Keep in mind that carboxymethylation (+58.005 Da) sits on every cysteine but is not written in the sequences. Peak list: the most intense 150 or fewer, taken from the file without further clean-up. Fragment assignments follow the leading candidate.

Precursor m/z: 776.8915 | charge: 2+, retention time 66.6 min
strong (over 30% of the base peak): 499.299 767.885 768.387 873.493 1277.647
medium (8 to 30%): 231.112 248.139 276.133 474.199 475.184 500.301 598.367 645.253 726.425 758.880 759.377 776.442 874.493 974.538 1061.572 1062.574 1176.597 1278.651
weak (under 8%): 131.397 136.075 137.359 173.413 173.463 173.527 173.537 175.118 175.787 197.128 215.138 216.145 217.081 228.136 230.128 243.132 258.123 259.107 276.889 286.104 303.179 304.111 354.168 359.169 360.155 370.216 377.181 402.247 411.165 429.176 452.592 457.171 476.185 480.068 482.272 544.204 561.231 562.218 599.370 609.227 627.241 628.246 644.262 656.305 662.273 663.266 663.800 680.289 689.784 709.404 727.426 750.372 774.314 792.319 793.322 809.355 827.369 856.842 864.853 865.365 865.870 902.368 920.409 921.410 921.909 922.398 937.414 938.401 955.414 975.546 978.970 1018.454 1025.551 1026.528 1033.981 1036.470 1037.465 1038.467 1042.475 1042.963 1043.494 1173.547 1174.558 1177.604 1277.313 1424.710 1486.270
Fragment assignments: 175.118: y1, 197.128: int(VP), 217.081: int(TD), 228.136: int(QV), 248.139: a2, 258.123: b2-H2O, 259.107: b2-NH3, 276.133: b2, 286.104: int(TDS-H2O), 303.179: y2, 304.111: int(TDS), 359.169: b3-H2O, 360.155: b3-NH3, 377.181: b3, 402.247: y3, 474.199: b4-H2O, 475.184: b4-NH3, 476.185: b4-NH3 isotope, 482.272: y4-NH3, 499.299: y4, 500.301: y4 isotope, 561.231: b5-H2O, 562.218: b5-NH3, 598.367: y5, 599.370: y5 isotope, 662.273: b6-H2O, 663.266: b6-NH3, 680.289: b6, 709.404: y6-NH3, 726.425: y6, 727.426: y6 isotope, 767.885: p-H2O++, 768.387: p-H2O++ isotope, 809.355: b7-H2O, 873.493: y7, 874.493: y7 isotope, 937.414: b8-H2O, 955.414: b8, 974.538: y8, 975.546: y8 isotope, 1036.470: b9-H2O, 1037.465: b9-NH3, 1038.467: b9-NH3 isotope, 1061.572: y9, 1062.574: y9 isotope, 1176.597: y10, 1177.604: y10 isotope, 1277.647: y11, 1278.651: y11 isotope, 1424.710: y12
Top candidate: QFTDSTFQVPVQR, 99%
Modified residues: none | Calculated monoisotopic mass: 1551.7682 Da | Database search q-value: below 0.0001 | Precursor neutral mass: 1551.768 Da | Stretches of unproven order: none

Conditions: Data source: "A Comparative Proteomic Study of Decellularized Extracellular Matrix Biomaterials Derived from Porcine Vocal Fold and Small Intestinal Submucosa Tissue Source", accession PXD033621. Sample organism: Sus scrofa. Sample details: material: vocal fold; treatment: native (not decellularized). The peptides result from digestion with trypsin. What were the spectra measured on? Orbitrap Fusion.